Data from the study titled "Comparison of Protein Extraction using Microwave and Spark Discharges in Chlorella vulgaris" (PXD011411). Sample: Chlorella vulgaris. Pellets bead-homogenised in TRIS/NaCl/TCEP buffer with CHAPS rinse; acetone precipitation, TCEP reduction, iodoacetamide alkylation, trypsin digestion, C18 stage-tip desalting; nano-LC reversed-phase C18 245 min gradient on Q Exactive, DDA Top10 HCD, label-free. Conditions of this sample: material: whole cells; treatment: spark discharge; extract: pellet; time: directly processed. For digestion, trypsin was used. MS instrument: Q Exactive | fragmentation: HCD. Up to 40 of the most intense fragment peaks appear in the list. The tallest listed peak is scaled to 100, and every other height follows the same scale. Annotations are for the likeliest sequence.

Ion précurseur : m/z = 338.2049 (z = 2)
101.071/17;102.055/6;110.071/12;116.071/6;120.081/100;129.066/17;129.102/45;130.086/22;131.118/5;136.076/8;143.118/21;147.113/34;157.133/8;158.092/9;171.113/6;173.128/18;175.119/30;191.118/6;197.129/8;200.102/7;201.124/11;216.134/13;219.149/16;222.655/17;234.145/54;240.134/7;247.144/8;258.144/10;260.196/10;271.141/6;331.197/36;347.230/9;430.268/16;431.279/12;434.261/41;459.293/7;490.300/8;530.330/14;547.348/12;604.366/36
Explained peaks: 147.113: y1 +K, 234.145: y2 +S, 347.230: y3 +L, 434.261: y4 +S, 547.348: y5 +L, 604.366: y6 +G, 129.066: b2 +AG, 129.102: y1-H2O, 130.086: y1-NH3, 216.134: y2-H2O, 101.071: a2, 240.134: int. GLS-H2O, 258.144: int. GLS
Candidate: AGLSLSK
Match probability: 0.99
PTMs: none
Chemical formula: C29H54N8O10
Calculated mass: 674.3963 Da
Precursor error: -1.5 ppm
Share of listed intensity explained: 44%
Bonds covered: 6 of 6
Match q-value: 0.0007
Taxon: Chlorella vulgaris